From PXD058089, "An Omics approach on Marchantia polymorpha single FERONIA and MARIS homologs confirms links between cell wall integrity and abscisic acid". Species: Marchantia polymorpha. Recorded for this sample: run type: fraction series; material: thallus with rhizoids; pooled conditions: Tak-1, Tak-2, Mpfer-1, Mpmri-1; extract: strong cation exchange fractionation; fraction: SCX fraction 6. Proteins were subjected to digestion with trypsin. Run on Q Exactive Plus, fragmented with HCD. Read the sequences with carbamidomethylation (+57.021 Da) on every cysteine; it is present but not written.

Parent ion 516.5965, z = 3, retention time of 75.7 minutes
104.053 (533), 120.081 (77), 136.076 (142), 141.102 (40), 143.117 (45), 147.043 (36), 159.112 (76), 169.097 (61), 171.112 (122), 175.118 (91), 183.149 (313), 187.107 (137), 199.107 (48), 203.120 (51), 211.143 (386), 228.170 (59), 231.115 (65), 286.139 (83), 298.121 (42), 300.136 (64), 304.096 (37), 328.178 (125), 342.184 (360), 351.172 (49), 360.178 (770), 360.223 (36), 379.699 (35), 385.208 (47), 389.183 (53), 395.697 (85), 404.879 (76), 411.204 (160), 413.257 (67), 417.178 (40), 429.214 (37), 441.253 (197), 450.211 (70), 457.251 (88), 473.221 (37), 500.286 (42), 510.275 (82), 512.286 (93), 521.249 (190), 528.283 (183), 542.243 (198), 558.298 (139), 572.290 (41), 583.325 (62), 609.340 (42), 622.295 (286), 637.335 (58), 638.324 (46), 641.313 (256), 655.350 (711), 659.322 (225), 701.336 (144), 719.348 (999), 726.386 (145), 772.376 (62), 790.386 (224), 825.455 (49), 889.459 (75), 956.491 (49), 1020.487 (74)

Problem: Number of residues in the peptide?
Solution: It has 14 residues.

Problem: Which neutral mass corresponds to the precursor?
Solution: It comes to 1546.768 Da, via (m/z − 1.00728) × 3.

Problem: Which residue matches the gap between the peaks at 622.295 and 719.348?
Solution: The interval measures 97.053 and matches proline (P), residue mass 97.053.

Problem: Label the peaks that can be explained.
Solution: y6 = 719.348, y6++ = 360.178, y6-CH4SO = 655.350, M immonium = 104.053, PI internal = 211.143, MPI internal = 342.184, PI-CO internal = 183.149, y5 = 622.295, b6-H2O = 641.313, b6 = 659.322, y7 = 790.386, PIMV internal = 441.253, y4 = 521.249, b5 = 528.283, y7-CH4SO = 726.386, y6-H2O = 701.336, y5-CH4SO = 558.298, b2 = 187.107, y6-CH4SO++ = 328.178, VA internal = 171.112, PIMVA internal = 512.286, y1 = 175.118, y4-CH4SO = 457.251, y7++ = 395.697, b5-H2O = 510.275, a2 = 159.112, y8 = 889.459, y9 = 1020.487, y3 = 450.211, MV internal = 231.115, b3-H2O = 300.136, y7-H2O = 772.376, b2-H2O = 169.097, MV-CO internal = 203.120, y6-H2O++ = 351.172, y8-CH4SO = 825.455, y9-CH4SO = 956.491, PT internal = 199.107, VA-CO internal = 143.117, a5 = 500.286, PIMVAP internal = 609.340, PTAM(ox) internal = 417.178, MPIM internal = 473.221, SMPI internal = 429.214

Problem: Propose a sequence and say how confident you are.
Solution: VSMPIMVAPTAM(ox)QR
Conf.: 0.99
Close rivals: nothing close